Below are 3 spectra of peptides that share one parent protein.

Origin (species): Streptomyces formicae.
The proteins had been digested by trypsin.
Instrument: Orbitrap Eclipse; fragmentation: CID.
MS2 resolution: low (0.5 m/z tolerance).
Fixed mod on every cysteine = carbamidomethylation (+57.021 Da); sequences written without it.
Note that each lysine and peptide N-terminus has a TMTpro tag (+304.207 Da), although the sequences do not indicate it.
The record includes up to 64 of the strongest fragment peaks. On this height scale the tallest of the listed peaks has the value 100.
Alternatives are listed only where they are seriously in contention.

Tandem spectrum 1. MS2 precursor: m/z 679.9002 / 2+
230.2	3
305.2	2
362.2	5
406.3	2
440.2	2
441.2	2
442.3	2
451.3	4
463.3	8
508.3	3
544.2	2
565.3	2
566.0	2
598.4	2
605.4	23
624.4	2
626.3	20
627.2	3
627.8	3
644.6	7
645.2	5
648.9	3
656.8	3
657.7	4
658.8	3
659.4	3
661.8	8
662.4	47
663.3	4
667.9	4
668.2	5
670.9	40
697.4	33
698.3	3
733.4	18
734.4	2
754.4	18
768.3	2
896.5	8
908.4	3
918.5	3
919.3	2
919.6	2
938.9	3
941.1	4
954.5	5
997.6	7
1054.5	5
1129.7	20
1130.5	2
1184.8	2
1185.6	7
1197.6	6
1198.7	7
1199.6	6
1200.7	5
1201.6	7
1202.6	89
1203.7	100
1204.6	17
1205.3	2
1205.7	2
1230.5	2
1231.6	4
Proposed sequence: GTYAGPGK (99%)
Labelled peaks: y1 at 451.3; y2 at 508.3; y3 at 605.4; y4 at 662.4; y5 at 733.4; y6 at 896.5; y7 at 997.6; b1 at 362.2; b2 at 463.3; b3 at 626.3; b4 at 697.4; b5 at 754.4; b7 at 908.4; a3 at 598.4; prec-H2O 2+ at 670.9; b3 M+1 at 627.2; y4 M+1 at 663.3; b4 M+1 at 698.3; y5 M+1 at 734.4

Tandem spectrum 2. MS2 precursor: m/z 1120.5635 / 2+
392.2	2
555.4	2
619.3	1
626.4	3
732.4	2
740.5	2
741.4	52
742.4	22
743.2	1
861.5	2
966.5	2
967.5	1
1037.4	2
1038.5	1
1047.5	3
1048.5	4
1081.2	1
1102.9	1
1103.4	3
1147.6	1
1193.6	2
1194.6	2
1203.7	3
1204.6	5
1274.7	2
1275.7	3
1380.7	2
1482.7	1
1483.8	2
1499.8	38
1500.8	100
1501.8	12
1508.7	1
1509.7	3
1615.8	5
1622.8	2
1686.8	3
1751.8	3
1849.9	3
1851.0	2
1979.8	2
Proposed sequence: SYADPQAGVWEIEVESR (99%)
Labelled peaks: y5 at 619.3; y6 at 732.4; y7 at 861.5; y8 at 1047.5; y10 at 1203.7; y13 at 1499.8; b2 at 555.4; b3 at 626.4; b4 at 741.4; b6 at 966.5; b9 at 1193.6; b11 at 1508.7; b14 at 1849.9; b4 M+1 at 742.4; b6 M+1 at 967.5; b14 M+1 at 1851.0

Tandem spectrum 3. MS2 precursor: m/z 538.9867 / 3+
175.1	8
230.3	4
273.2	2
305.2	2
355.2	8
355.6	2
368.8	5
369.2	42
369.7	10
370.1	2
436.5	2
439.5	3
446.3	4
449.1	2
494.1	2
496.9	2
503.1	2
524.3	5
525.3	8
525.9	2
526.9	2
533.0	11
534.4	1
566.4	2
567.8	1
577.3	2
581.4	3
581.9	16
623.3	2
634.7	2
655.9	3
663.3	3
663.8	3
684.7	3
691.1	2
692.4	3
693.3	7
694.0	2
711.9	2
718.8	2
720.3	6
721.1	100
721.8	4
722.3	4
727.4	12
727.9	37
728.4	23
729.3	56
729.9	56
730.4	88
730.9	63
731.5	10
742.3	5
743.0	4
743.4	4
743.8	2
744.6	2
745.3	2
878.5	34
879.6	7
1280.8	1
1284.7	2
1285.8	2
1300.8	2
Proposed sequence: KPGTGIYDR (99%)
Labelled peaks: y1 at 175.1; y4 at 566.4; y5 at 623.3; y8 at 878.5; b1 2+ at 369.2; b3 2+ at 446.3; b4 2+ at 496.9; b5 2+ at 525.3; b6 2+ at 581.9; b7 2+ at 663.3; b8 2+ at 721.1; y2-NH3 at 273.2; prec-H2O 3+ at 533.0; y8 M+1 at 879.6

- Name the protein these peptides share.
  Outer membrane stress sensor protease DegS (KY5_2774, A0A291Q840).

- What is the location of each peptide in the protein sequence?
  GTYAGPGK (158-165), KPGTGIYDR (665-673), SYADPQAGVWEIEVESR (853-869).

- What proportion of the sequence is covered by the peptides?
  Sequence coverage: 34/1094 residues, 3%.